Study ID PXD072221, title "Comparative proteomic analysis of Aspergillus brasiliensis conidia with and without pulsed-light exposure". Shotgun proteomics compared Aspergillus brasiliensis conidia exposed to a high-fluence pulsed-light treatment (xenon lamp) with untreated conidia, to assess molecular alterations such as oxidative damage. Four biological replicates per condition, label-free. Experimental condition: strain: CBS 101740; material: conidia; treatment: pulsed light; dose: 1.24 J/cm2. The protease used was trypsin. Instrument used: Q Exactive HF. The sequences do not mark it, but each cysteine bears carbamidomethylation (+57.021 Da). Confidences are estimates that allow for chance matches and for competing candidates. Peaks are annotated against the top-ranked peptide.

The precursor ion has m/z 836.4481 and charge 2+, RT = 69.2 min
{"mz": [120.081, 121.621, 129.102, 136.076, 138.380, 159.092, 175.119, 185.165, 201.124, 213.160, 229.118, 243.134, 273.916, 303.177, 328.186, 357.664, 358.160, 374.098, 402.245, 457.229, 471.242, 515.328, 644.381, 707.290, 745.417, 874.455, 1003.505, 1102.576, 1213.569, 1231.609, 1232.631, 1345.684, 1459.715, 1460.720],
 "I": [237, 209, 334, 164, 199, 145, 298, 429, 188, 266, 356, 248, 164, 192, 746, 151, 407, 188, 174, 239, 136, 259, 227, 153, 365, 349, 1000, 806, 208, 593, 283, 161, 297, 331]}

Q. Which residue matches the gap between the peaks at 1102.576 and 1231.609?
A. The observed gap, 129.033, agrees with the residue mass of glutamate (E), 129.043.

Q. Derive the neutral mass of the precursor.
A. 1670.882 Da, obtained as 2 × (m/z − 1.00728).

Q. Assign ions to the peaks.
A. 175.12 is y1 +R | 303.18 is y2 +Q | 402.25 is y3 +V | 515.33 is y4 +L | 644.38 is y5 +E | 745.42 is y6 +T | 874.46 is y7 +E | 1003.51 is y8 +E | 1102.58 is y9 +V | 1231.61 is y10 +E | 1459.72 is y12 +DL | 213.16 is b2 +VL | 328.19 is b3 +D | 185.17 is a2 | 201.12 is int LD-CO | 229.12 is int LD | 243.13 is int LE | 358.16 is int DLE | 457.23 is int DLEV | 471.24 is int LDLE | 1460.72 is y12 M+1

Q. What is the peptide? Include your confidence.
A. VLDLEVEETELVQR (90%)

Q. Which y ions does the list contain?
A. y1, y2, y3, y4, y5, y6, y7, y8, y9, y10 and y12.

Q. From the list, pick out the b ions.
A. b2 and b3.

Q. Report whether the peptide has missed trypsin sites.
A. It has none.

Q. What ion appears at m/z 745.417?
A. Ion: y6. m/z: 745.417. Corresponds to the last 6 residues (TELVQR), charge 1+.